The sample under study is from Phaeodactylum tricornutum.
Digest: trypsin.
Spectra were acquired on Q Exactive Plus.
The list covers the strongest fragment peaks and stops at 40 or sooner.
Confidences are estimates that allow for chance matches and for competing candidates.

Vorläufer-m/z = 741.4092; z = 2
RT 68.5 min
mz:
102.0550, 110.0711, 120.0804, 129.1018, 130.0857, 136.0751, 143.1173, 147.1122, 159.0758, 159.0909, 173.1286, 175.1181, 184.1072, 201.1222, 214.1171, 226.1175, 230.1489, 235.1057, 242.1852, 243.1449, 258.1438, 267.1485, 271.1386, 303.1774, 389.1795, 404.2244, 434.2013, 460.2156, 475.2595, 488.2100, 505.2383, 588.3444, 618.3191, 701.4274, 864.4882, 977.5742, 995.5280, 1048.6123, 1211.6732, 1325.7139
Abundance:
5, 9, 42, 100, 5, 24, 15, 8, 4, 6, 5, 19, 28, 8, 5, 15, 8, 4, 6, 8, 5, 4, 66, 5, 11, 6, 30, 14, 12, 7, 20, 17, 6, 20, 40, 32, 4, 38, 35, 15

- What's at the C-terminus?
  R, arginine.

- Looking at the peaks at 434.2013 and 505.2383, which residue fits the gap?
  Subtraction gives 71.0370, which matches the residue mass of alanine (A) (71.0371).

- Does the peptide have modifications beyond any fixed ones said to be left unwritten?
  Yes. What should be reported: carbamidomethylation on the N-terminus.

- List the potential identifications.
  [Carbamidomethyl]-VNYALYLLATGAR (confidence 0.85)

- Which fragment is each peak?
  y1 (175.1181), y3 (303.1774), y4 (404.2244), y5 (475.2595), y6 (588.3444), y7 (701.4274), y8 (864.4882), y9 (977.5742), y10 (1048.6123), y11 (1211.6732), y12 (1325.7139), b2 (271.1386), b3 (434.2013), b4 (505.2383), b5 (618.3191), b4-NH3 (488.2100), a1 (129.1018), a2 (243.1449), internal-TG (159.0758), internal-YA (235.1057), Y immonium (136.0751)

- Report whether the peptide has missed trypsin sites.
  No missed sites.

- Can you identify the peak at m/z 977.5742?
  m/z 977.5742 is labelled y9, which refers to the last 9 residues (LYLLATGAR), charge 1+.

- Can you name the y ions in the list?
  y1, y3, y4, y5, y6, y7, y8, y9, y10, y11 and y12.